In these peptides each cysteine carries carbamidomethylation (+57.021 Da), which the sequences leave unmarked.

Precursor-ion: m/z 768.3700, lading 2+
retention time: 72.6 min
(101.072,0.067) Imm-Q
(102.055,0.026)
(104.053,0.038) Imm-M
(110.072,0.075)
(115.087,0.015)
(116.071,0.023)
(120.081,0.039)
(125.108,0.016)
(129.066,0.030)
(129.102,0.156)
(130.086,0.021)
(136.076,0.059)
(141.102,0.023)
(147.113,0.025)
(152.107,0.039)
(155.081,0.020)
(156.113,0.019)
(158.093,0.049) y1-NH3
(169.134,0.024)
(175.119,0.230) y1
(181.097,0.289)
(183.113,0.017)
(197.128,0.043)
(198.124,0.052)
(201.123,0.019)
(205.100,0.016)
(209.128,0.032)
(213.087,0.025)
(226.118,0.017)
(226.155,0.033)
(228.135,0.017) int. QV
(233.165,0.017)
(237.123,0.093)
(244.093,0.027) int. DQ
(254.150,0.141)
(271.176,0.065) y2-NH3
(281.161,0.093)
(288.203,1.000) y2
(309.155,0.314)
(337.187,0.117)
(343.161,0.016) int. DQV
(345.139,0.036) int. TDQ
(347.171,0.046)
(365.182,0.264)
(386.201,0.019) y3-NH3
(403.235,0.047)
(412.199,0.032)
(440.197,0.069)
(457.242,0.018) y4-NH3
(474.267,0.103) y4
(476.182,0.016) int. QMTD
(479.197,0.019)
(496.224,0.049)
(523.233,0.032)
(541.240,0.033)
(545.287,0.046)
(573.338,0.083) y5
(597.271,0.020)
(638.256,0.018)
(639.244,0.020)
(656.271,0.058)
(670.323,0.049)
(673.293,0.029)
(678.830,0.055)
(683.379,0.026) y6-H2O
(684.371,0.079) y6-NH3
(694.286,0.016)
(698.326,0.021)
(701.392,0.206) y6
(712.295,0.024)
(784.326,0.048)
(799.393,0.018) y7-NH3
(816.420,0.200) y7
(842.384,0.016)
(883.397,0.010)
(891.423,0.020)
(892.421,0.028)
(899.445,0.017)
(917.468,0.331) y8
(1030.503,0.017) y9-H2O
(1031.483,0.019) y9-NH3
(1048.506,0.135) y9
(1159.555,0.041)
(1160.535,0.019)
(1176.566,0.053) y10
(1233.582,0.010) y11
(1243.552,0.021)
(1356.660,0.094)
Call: (+42.01)-M(+15.99)LGQMTDQVADLR (confidence 0.90)
Mods: acetylation on the N-terminus and oxidation on M1
Chemical formula: C62H106N18O23S2
Precursor error: +8.8 ppm
Cleavages seen: 10 of 12
From protein: Vinculin (VCL, P18206)
Location: 327-339
Neutral mass: 1534.725 Da
Residues the ladder does not order: M1-L2, A10-D11

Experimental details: The biological material was derived from Homo sapiens. Conditions of this sample: material: peripheral blood mononuclear cells; treatment: untreated control; extract: cytoplasmic proteins; method: LC-MS/MS, Q Exactive. Cleaved with trypsin. Fragmented using HCD.